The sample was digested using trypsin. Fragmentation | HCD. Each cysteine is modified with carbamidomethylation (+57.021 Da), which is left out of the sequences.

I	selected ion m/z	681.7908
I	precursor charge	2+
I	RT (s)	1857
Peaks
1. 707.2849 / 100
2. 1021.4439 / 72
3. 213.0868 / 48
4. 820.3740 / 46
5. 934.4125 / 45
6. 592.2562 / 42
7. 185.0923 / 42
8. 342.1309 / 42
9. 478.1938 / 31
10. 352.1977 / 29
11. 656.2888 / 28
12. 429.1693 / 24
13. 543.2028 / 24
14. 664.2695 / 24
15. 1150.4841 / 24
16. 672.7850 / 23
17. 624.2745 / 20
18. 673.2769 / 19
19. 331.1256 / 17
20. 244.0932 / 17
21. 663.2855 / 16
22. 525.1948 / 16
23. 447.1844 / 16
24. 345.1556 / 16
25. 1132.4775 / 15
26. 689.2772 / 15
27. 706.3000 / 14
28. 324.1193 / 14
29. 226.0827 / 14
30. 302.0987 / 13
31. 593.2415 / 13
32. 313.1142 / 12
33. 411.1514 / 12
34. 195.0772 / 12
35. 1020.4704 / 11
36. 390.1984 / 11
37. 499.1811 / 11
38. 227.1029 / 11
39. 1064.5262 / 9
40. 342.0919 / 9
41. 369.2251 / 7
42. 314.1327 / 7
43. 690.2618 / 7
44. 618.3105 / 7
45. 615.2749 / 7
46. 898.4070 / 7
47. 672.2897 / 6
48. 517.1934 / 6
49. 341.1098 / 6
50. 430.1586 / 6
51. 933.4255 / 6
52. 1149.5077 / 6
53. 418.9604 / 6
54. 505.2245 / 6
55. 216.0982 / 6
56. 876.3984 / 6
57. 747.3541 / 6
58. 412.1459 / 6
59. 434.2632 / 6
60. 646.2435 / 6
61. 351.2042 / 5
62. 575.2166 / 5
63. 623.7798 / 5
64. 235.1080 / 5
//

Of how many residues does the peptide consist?
Residues: 12.

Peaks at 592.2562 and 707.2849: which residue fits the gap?
A residue mass of 115.0269, that of asparagine (N) with deamidation, matches the observed gap of 115.0287.

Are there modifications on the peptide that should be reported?
Yes, modified as follows: deamidation on N7.

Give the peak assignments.
a2 185.0923
b2-H2O 195.0772
b2 213.0868
internal-NE-CO 216.0982
internal-NE-H2O 226.0827
internal-PE 227.1029
internal-NE 244.0932
internal-ESN-H2O 313.1142
a3 314.1327
b3-H2O 324.1193
internal-ESN 331.1256
b3 342.1309
y3 390.1984
b4-H2O 411.1514
y4 505.2245
b5-H2O 525.1948
b5 543.2028
y5 592.2562
y11-H2O++ 615.2749
y11++ 624.2745
b6 656.2888
parent-H2O++ 672.7850
parent-NH3++ 673.2769
y6-H2O 689.2772
y6-NH3 690.2618
y6 707.2849
y7 820.3740
y8 934.4125
y9 1021.4439
y10-H2O 1132.4775
y10 1150.4841

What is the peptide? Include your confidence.
  DPESNIN[Deamidated]SDNEK | 99%

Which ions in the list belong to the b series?
b2, b3, b5 and b6.

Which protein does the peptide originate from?
ATP-dependent DNA/RNA helicase DHX36 (DHX36, Q9H2U1), residues 818 to 829.